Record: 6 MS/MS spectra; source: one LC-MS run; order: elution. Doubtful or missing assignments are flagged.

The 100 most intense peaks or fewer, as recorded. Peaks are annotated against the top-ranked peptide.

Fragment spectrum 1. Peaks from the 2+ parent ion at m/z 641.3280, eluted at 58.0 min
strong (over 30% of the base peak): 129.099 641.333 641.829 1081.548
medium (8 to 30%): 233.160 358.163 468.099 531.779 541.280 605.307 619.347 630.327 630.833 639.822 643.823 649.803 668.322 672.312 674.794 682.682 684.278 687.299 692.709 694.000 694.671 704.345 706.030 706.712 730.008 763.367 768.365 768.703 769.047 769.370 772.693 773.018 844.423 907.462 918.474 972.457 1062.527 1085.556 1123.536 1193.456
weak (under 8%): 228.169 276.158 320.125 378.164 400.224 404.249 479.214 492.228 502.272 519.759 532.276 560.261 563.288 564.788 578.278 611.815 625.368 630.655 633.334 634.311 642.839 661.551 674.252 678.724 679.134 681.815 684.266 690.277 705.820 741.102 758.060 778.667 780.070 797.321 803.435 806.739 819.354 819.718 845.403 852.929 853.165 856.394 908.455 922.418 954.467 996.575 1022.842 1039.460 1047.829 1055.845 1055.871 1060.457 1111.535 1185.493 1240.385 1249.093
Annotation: 276.158 -> y2 +EK, 492.228 -> y4 +DT, 605.307 -> y5 +I, 803.435 -> y7 +VV, 918.474 -> y8 +D, 1081.548 -> y9 +Y, 541.280 -> y9^2, 479.214 -> b4, 578.278 -> b5 +V, 560.261 -> b5-18, 641.333 -> precursor^2, 641.829 -> precursor^2 M+1
Suggested sequence: SIYDVVIDTEK
Certainty: 90%
Molecular formula: C57H92N12O21; Calculated mass: 1280.6500 Da; Mass error: -6.7 ppm; Bond coverage: 7 of 10

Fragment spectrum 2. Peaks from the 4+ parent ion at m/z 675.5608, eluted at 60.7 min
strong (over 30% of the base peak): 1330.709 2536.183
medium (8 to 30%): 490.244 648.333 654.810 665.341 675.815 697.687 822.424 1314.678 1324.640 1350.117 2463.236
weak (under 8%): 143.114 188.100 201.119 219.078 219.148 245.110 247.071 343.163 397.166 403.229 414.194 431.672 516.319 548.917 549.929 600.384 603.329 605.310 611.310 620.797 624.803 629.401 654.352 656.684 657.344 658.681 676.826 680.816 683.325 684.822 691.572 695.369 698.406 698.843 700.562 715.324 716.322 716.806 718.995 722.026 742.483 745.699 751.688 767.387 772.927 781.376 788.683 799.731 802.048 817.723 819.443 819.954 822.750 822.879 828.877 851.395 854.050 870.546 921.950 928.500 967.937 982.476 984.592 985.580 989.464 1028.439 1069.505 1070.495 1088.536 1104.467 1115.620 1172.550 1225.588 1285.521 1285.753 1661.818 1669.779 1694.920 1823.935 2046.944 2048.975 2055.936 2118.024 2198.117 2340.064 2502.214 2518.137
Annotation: 828.877 -> y15^2, 2055.936 -> y19, 718.995 -> y20^3 +V, 2340.064 -> y22 +NA, 247.071 -> b2 +DM, 1069.505 -> y20-17^2, 683.325 -> b7-18, 219.078 -> a2, 1350.117 -> precursor^2
Suggested sequence: DMINAVGNDIVANDHGAMVHEDFSK
Certainty: 60%

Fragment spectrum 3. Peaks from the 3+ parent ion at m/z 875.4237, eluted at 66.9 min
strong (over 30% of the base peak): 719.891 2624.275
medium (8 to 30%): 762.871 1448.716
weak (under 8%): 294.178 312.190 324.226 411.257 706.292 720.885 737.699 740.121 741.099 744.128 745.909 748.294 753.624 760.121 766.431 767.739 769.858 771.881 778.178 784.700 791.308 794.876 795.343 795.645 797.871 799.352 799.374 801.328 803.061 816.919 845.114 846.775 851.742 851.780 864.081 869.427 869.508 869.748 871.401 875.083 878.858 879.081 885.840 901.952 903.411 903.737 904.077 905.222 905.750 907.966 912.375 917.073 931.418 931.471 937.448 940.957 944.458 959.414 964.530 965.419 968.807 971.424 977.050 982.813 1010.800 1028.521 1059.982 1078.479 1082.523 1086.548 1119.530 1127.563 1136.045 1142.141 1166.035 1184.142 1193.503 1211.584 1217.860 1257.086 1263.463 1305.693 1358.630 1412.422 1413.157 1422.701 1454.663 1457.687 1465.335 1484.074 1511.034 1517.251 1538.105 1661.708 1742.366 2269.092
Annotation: 294.178 -> y2 +FK, 1082.523 -> y9, 1211.584 -> y10 +E, 1358.630 -> y11 +F, 1661.708 -> y14 +STD, 771.881 -> b13^2, 1166.035 -> b20^2, 762.871 -> b13-18^2, 869.427 -> precursor-18^3, 869.748 -> precursor-17^3, 2624.275 -> precursor
Suggested sequence: VAYKPQYISTDFEGTC(+57.02)EDLLFK
Certainty: 60%

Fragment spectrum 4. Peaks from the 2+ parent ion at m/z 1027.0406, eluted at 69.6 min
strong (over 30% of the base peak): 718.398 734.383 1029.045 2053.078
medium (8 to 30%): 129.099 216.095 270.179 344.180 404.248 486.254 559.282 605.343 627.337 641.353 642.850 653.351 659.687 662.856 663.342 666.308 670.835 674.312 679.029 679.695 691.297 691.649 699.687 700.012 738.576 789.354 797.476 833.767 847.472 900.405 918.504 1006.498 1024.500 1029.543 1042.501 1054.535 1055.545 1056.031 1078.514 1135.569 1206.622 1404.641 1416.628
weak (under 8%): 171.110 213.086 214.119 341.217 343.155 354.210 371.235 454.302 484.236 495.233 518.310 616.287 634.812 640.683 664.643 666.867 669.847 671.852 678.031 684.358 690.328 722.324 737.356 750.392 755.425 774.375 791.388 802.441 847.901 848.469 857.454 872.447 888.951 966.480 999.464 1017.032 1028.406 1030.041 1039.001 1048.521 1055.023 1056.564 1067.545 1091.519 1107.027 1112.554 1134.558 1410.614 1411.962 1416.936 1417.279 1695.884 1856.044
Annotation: 371.235 -> y3 +PVR, 518.310 -> y4 +F, 605.343 -> y5 +S, 734.383 -> y6 +E, 847.472 -> y7 +I, 918.504 -> y8 +A, 1135.569 -> b10, 1206.622 -> b11 +A, 354.210 -> y3-17, 2053.078 -> precursor, 848.469 -> y7 M+1
Suggested sequence: IPTGIFYQNTAIESFPVR
Certainty: 90%
Molecular formula: C96H145N23O27; Calculated mass: 2052.0680 Da; Mass error: -0.7 ppm; Bond coverage: 6 of 17

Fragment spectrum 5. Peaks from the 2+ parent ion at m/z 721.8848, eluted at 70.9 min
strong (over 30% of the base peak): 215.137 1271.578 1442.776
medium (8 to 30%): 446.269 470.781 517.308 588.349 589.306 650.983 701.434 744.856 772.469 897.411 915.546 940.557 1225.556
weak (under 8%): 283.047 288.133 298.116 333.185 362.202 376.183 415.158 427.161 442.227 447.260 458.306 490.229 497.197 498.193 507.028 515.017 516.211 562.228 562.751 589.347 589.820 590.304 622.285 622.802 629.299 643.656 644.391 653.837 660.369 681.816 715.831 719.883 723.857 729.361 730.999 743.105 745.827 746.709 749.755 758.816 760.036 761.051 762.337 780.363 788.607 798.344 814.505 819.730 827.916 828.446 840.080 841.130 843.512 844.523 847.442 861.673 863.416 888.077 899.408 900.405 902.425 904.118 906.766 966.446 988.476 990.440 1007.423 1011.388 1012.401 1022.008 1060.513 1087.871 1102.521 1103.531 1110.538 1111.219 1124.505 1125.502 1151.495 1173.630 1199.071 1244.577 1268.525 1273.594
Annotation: 458.306 -> y4, 644.391 -> y5 +W, 814.505 -> y7 +AV, 915.546 -> y8 +T, 415.158 -> b4, 629.299 -> b6 +LT, 1442.776 -> precursor
Suggested sequence: GNENLTAVWGLIR
Certainty: 90%
Molecular formula: C64H103N19O19; Calculated mass: 1441.7678 Da; Mass error: -8.8 ppm; Bond coverage: 5 of 12

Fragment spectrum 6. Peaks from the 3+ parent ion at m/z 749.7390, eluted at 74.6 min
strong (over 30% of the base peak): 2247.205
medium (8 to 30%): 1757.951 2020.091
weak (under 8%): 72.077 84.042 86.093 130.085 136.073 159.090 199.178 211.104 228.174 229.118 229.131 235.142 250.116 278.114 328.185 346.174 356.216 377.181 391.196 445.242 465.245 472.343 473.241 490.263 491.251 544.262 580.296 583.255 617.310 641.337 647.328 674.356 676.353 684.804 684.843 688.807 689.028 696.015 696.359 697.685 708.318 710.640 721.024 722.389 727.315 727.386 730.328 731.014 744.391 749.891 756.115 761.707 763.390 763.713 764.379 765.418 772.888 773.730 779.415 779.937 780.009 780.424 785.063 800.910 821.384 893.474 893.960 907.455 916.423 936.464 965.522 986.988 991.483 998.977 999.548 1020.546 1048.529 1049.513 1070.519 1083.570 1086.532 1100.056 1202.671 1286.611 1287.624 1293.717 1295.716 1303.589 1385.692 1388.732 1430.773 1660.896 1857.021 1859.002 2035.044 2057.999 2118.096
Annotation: 1083.570 -> y9, 1293.717 -> y11 +PL, 1430.773 -> y12 +H, 765.418 -> y13^2 +V, 1757.951 -> y15 +VE, 1857.021 -> y16 +V, 2020.091 -> y17 +Y, 391.196 -> b3 +INY, 490.263 -> b4 +V, 130.085 -> y1-17, 211.104 -> b2-17, 473.241 -> b4-17, 676.353 -> b12-17^2, 936.464 -> b16-17^2, 2247.205 -> precursor, 328.185 -> int. VVE, 377.181 -> int. NYV, 465.245 -> int. VEVH, 491.251 -> int. YVVE, 136.073 -> imm Y
Suggested sequence: INYVVEVHPLFGEYDLIVK
Certainty: 90%
Molecular formula: C108H163N23O29; Calculated mass: 2246.1987 Da; Mass error: -1.6 ppm; Bond coverage: 7 of 18; Taxon: Cuniculiplasma divulgatum

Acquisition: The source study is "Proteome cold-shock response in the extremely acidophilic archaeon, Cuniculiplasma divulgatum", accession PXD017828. The sample was taken from Cuniculiplasma divulgatum. The proteins underwent trypsin digestion.